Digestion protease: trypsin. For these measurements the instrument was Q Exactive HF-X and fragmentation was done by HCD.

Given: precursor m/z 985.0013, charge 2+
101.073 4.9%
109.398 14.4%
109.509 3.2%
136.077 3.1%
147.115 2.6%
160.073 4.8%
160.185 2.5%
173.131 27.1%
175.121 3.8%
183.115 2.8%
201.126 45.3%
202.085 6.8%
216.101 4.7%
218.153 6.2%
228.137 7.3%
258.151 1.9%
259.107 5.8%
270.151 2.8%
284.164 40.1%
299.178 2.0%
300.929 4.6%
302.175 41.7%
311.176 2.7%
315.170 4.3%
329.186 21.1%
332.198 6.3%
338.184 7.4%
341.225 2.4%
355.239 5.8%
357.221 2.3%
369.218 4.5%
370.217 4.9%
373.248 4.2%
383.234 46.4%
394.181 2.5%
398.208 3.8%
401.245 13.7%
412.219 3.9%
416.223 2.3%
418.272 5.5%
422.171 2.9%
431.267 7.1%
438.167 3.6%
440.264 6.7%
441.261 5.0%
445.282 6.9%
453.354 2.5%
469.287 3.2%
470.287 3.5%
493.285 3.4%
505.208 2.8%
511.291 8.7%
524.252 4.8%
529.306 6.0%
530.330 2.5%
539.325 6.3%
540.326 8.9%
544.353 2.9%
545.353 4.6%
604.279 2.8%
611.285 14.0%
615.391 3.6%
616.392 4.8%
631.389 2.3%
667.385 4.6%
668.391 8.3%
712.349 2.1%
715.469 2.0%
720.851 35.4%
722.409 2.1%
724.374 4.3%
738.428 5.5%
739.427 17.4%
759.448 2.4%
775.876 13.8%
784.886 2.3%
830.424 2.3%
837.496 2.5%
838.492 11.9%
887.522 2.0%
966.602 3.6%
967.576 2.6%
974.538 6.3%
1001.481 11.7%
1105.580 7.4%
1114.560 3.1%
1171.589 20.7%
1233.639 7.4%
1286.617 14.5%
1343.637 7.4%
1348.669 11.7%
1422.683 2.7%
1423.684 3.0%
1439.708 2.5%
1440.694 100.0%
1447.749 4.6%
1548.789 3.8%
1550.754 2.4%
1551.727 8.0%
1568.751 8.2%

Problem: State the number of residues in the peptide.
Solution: 18 amino acid residues.

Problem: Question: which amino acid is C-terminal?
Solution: That is arginine (R).

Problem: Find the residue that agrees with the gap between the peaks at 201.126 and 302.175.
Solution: Observed difference: 101.049. Matching residue: threonine (T). Residue mass: 101.048.

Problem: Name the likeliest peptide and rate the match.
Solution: SITVQPGN[+0.9840]GIYNISGEYR [confident]

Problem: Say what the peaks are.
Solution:
  101.073 imm. Q
  136.077 imm. Y
  173.131 a2
  175.121 y1
  183.115 b2-H2O
  201.126 b2
  228.137 int(VQ)
  284.164 b3-H2O
  302.175 b3
  311.176 int(TVQ-H2O)
  315.170 int(NIS)
  329.186 int(TVQ)
  338.184 y2
  373.248 a4
  383.234 b4-H2O
  401.245 b4
  511.291 b5-H2O
  524.252 y4
  529.306 b5
  611.285 y5
  720.851 y13++
  724.374 y6
  775.876 y14-H2O++
  784.886 y14++
  1001.481 y8
  1114.560 y9
  1171.589 y10
  1286.617 y11
  1343.637 y12
  1422.683 y13-H2O
  1423.684 y13-H2O M+1
  1440.694 y13
  1550.754 y14-H2O
  1551.727 y14-NH3
  1568.751 y14

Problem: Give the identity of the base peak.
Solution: Identity of m/z 1440.694: y13 - the last 13 residues (PGNGIYNISGEYR), charge 1+.